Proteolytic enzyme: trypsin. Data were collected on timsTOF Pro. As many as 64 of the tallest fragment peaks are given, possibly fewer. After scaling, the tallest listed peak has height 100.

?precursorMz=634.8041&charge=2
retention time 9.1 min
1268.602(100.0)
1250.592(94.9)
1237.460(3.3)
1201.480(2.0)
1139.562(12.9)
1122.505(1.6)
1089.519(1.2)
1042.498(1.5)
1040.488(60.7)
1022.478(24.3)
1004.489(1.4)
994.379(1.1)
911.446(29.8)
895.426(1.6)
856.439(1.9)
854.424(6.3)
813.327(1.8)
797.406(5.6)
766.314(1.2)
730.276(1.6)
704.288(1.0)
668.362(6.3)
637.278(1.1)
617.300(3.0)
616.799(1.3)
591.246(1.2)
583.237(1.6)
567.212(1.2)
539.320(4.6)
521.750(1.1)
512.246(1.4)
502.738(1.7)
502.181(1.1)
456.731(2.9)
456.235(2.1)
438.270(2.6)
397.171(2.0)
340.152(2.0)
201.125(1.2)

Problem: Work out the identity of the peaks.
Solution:
m/z 201.125: a(2)
m/z 340.152: b(3)-18
m/z 397.171: b(4)-18
m/z 438.270: y(3)
m/z 456.235: y(8)^2
m/z 539.320: y(4)
m/z 583.237: b(6)-18
m/z 668.362: y(5)
m/z 797.406: y(6)
m/z 813.327: b(8)-18
m/z 854.424: y(7)
m/z 911.446: y(8)
m/z 1022.478: y(9)-18
m/z 1040.488: y(9)
m/z 1122.505: b(10)
m/z 1139.562: y(10)
m/z 1268.602: parent

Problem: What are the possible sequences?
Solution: EVEGGEETYKK
Certainty: secure